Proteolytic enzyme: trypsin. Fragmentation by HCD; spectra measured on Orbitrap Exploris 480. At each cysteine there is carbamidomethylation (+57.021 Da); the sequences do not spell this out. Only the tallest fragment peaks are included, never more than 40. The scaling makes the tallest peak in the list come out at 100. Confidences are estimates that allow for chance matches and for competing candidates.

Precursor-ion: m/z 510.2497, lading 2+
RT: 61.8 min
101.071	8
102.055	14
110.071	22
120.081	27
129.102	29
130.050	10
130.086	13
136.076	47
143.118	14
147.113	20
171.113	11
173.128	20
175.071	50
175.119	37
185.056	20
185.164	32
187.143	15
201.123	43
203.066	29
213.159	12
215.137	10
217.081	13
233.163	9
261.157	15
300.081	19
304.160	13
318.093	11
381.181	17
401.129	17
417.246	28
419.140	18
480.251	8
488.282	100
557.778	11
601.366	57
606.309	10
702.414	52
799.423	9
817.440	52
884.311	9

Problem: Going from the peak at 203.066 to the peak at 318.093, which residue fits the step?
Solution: The distance between the peaks is 115.027, which fits the residue mass of aspartate (D), 115.027.

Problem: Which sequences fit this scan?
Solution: DSDTLALER
Confidence: fairly high, 90%

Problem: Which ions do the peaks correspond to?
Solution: [(175.12, "y1"), (304.16, "y2"), (417.25, "y3"), (488.28, "y4"), (601.37, "y5"), (702.41, "y6"), (817.44, "y7"), (203.07, "b2"), (318.09, "b3"), (419.14, "b4"), (799.42, "y7-H2O"), (185.06, "b2-H2O"), (300.08, "b3-H2O"), (401.13, "b4-H2O"), (175.07, "a2"), (187.14, "int(TL-CO)"), (215.14, "int(TL)"), (217.08, "int(DT)"), (102.06, "Imm-E")]

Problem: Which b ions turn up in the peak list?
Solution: b2, b3 and b4.

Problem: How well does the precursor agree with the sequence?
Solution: Calculation gives m/z 510.2538, hence an error of -8.1 ppm.